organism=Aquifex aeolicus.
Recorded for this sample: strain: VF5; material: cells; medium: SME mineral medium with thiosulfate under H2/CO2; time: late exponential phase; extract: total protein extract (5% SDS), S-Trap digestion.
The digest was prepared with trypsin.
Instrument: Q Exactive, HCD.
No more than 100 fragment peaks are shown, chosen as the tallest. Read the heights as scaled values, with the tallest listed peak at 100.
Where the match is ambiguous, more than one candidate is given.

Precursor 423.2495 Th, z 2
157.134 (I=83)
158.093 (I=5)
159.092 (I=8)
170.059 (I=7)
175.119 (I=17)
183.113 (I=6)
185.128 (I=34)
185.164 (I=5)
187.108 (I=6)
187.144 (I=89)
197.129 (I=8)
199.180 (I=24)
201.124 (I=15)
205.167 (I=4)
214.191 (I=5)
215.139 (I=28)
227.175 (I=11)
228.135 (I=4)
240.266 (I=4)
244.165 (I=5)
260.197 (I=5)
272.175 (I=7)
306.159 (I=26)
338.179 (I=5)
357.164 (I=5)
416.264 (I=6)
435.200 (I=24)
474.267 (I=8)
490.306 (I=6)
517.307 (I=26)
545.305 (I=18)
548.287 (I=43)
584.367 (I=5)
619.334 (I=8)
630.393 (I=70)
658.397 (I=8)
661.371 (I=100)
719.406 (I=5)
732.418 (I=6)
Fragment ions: [(175.119, "y1 +R"), (306.159, "y2 +M"), (435.200, "y3 +E"), (548.287, "y4 +L"), (661.371, "y5 +L"), (185.128, "b2 +AI"), (158.093, "y1-NH3"), (157.134, "a2"), (199.180, "internal-IL-CO"), (227.175, "internal-IL")]
Best hit: AILLEMR (high)
PTMs: none
Calculated monoisotopic mass: 844.4841 Da
Precursor error: +0.5 ppm
Share of listed intensity explained: 49%
Backbone bonds with an ion: 5 of 6
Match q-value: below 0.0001
Protein: RNA polymerase-binding transcription factor DksA (dksA, O67865)
Protein's organism: Aquifex aeolicus
Measured neutral mass: 844.484 Da